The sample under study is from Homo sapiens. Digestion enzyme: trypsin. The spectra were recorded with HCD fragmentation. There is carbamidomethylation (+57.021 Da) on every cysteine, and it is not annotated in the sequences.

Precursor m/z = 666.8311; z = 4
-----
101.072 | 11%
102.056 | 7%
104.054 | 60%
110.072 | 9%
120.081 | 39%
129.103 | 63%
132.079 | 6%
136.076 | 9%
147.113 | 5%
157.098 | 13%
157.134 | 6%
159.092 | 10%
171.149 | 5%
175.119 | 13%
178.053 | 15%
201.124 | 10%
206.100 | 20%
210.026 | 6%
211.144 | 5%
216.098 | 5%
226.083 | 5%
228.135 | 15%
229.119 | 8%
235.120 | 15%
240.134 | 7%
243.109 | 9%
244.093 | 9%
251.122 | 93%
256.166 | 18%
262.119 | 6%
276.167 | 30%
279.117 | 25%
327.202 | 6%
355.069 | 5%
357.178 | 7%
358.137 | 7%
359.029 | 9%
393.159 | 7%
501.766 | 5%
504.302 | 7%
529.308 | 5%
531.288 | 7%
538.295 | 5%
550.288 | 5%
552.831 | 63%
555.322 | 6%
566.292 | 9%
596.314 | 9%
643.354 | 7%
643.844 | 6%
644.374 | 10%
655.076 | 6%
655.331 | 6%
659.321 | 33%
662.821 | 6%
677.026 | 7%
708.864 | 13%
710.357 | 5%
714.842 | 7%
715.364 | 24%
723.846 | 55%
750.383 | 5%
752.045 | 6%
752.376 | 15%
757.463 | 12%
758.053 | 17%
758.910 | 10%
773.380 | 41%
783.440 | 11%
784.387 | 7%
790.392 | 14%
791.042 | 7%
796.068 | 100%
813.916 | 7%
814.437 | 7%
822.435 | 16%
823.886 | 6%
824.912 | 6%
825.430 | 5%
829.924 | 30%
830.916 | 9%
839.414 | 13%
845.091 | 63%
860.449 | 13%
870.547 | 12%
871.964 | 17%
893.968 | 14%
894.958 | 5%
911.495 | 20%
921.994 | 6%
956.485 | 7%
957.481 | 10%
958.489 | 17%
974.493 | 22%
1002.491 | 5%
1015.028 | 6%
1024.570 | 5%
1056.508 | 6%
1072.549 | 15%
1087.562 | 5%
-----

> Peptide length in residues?
Its length is 22 residues.

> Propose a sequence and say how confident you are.
MFNQDIEKLVEGEEVVRENETR
Reliability: 99%

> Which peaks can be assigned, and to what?
101.07 = immonium Q, 102.06 = immonium E, 104.05 = immonium M, 120.08 = immonium F, 175.12 = y1+, 201.12 = DI-CO internal, 216.10 = QD-CO internal, 229.12 = DI internal, 243.11 = NQ internal, 244.09 = QD internal, 251.12 = a2+, 262.12 = FN internal, 276.17 = y2+, 279.12 = b2+, 357.18 = QDI internal, 358.14 = NQD internal, 393.16 = b3+, 501.77 = y8++, 566.29 = y9++, 596.31 = y15+++, 659.32 = y11++, 677.03 = y17+++, 714.84 = y12-H2O++, 715.36 = y18+++, 723.85 = y12++, 758.05 = y19+++, 773.38 = y13++, 796.07 = y20+++, 829.92 = y14++, 845.09 = y21+++, 893.97 = y15++, 958.49 = y16++, 1015.03 = y17++, 1072.55 = y18++